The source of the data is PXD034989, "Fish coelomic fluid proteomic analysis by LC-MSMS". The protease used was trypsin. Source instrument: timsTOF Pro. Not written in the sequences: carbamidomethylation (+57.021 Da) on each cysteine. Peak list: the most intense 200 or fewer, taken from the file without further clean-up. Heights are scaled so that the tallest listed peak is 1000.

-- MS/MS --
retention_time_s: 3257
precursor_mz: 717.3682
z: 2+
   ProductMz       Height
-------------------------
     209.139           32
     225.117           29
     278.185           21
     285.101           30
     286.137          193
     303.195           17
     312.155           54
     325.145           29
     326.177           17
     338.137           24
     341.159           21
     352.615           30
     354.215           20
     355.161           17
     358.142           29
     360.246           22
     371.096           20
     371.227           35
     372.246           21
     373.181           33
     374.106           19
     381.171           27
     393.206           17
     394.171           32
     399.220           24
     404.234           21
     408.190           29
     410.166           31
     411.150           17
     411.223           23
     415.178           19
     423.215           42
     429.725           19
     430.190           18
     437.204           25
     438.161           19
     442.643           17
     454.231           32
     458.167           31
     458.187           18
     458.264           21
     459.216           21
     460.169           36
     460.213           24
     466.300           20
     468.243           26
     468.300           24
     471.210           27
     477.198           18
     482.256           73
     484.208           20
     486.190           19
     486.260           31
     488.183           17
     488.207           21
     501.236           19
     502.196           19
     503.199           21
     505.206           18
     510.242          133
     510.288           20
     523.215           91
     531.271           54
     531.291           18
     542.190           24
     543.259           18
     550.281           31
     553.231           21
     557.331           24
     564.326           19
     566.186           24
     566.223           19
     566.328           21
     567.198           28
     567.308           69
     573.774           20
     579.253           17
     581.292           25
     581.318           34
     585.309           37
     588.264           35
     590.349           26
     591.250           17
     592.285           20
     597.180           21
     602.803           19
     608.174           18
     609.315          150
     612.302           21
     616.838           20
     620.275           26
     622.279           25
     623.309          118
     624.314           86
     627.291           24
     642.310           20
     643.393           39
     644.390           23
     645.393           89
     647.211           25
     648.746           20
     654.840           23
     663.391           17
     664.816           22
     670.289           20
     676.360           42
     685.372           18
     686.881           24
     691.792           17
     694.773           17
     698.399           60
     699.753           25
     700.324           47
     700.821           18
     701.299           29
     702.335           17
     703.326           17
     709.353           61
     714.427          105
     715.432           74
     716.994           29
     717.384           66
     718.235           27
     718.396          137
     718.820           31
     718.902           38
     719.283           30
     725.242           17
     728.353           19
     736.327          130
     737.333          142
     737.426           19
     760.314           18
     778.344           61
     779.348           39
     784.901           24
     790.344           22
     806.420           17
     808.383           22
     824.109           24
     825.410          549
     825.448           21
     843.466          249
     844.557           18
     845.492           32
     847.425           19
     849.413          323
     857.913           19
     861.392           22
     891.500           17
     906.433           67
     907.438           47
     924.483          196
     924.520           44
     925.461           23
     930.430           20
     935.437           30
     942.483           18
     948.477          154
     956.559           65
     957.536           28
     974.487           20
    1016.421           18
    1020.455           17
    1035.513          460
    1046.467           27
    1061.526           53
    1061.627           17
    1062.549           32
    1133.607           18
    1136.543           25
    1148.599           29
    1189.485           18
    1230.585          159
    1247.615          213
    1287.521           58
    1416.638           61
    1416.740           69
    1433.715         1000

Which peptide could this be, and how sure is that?
VGEISVLNVDCTK
ID confidence: 0.99
Alternatives: none

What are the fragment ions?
{"286.137": "b3", "371.227": "a4", "399.220": "b4", "408.190": "y3", "468.243": "b5-H2O", "486.260": "b5", "505.206": "y4-H2O", "523.215": "y4", "567.308": "b6-H2O", "622.279": "y5", "698.399": "b7", "736.327": "y6", "849.413": "y7", "948.477": "y8", "1035.513": "y9", "1148.599": "y10"}

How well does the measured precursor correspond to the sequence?
The theoretical m/z is 717.3689, which gives an error of -0.9 ppm.

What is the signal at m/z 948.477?
m/z 948.477 corresponds to y8, i.e. the last 8 residues (VLNVDCTK), charge 1+.